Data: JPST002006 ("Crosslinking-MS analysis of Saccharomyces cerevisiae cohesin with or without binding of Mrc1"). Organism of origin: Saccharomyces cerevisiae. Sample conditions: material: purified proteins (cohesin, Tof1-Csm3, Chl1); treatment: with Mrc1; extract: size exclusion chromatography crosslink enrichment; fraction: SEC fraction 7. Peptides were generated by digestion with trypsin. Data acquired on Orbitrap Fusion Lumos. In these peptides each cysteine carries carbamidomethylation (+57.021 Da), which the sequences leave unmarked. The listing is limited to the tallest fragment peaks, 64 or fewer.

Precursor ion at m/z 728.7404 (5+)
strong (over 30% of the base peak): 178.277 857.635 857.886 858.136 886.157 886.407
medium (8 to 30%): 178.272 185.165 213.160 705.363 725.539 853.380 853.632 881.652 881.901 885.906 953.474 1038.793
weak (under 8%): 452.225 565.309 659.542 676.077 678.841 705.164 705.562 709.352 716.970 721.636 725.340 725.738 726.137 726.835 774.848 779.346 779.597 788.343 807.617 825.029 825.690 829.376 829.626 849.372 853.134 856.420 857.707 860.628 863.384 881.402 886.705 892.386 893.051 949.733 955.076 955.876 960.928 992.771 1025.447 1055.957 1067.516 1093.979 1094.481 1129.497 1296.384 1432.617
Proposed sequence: VLNSLHLSTDSNTAHETSNANDNHNPFYIREE
How sure: 0.90
Molecular formula: C153H231N47O57
Mass error: +0.9 ppm
Bonds covered: 13 of 31
Matched peaks:
185.165 → a2
213.160 → b2
452.225 → int NSLH
709.352 → y5
725.340 → prec-NH3^5
725.539 → prec-NH3^5 iso1
725.738 → prec-NH3^5 iso2
825.029 → y21+++
856.420 → y6
857.886 → y14-H2O++
892.386 → y23+++
953.474 → y7
955.076 → y25+++
960.928 → y16++
992.771 → y26+++
1025.447 → y17++
1067.516 → y8
1093.979 → y18++
1094.481 → y18++ iso1
1129.497 → y19++